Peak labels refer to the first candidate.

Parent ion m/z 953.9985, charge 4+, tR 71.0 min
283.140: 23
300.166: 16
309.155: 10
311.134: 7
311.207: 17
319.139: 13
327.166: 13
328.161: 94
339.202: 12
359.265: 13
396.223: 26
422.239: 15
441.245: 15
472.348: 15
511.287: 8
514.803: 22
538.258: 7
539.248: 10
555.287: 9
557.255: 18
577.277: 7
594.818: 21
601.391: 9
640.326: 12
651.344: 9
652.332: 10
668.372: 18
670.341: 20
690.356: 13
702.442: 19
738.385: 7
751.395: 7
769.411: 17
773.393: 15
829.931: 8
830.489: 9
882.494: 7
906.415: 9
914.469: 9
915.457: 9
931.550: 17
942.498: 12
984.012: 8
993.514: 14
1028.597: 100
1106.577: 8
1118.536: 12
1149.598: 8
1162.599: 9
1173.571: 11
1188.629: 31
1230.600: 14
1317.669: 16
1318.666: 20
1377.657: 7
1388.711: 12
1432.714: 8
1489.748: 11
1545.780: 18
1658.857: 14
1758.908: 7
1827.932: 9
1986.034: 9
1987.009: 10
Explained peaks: 300.166 = a3 | 309.155 = int PTQ-H2O | 311.134 = b3-NH3 | 327.166 = int PTQ | 328.161 = b3 | 339.202 = int QLP | 359.265 = y3 | 441.245 = b4 | 472.348 = y4 | 511.287 = int PAGITA | 514.803 = y9²⁺ | 538.258 = b5-NH3 | 555.287 = b5 | 557.255 = int PTQTE | 594.818 = y10²⁺ | 601.391 = y5 | 640.326 = b12-NH3²⁺ | 651.344 = b6-NH3 | 668.372 = b6 | 670.341 = int PTQTEI | 690.356 = int PVDHQL | 702.442 = y6 | 830.489 = y7 | 931.550 = y8 | 993.514 = b18²⁺ | 1028.597 = y9 | 1162.599 = b22²⁺ | 1188.629 = y10 | 1317.669 = y11 | 1318.666 = y24-H2O²⁺ | 1388.711 = y12 | 1432.714 = b27-H2O²⁺ | 1489.748 = y13 | 1986.034 = b18
Assignment: (+57.02)-GNVINLSLGFSHPVDHQLPAGITAEC(+57.02)PTQTEIVLK [35%]

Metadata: The sample was sourced from Escherichia coli. The sample was digested using trypsin. The fragmentation method was HCD, and the measurements were made on Q Exactive.